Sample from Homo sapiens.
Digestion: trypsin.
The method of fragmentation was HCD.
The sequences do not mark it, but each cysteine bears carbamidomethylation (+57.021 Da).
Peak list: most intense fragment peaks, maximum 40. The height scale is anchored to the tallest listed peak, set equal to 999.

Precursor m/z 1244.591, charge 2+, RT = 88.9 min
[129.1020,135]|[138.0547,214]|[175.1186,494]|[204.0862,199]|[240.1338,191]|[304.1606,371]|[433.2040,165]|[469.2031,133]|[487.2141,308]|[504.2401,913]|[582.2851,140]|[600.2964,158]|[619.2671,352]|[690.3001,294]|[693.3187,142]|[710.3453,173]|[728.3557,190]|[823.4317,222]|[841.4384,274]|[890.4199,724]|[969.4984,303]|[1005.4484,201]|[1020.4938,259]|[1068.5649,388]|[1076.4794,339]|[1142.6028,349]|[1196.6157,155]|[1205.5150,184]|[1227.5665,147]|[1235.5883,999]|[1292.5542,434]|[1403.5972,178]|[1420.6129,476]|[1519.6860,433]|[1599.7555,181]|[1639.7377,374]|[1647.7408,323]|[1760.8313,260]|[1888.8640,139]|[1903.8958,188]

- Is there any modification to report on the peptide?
  No.

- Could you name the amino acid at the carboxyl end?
  Arginine, symbol R.

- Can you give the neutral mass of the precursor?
  2487.167 Da, from (m/z − 1.00728) × 2.

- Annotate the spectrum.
  y1 (175.1186), y2 (304.1606), y3 (433.2040), y4 (504.2401), y5 (619.2671), y6 (690.3001), y8 (890.4199), y9 (1005.4484), y10 (1076.4794), y11 (1205.5150), y12 (1292.5542), y13 (1420.6129), y14 (1519.6860), y15 (1647.7408), y16 (1760.8313), b4 (487.2141), b5 (600.2964), b6 (728.3557), b7 (841.4384), b8 (969.4984), b9 (1068.5649), b10 (1196.6157), y13-NH3 (1403.5972), b2-H2O (240.1338), b4-H2O (469.2031), b5-H2O (582.2851), b6-H2O (710.3453), b7-H2O (823.4317), precursor-H2O 2+ (1235.5883)

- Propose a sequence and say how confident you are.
  EKNDLQLQVQSEADSLADAEER, near certain, 99%

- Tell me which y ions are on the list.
  y1, y2, y3, y4, y5, y6, y8, y9, y10, y11, y12, y13, y14, y15 and y16.

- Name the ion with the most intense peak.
  mz=1235.5883; ion=precursor-H2O 2+; description=the whole peptide after loss of water

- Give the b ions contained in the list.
  b4, b5, b6, b7, b8, b9 and b10.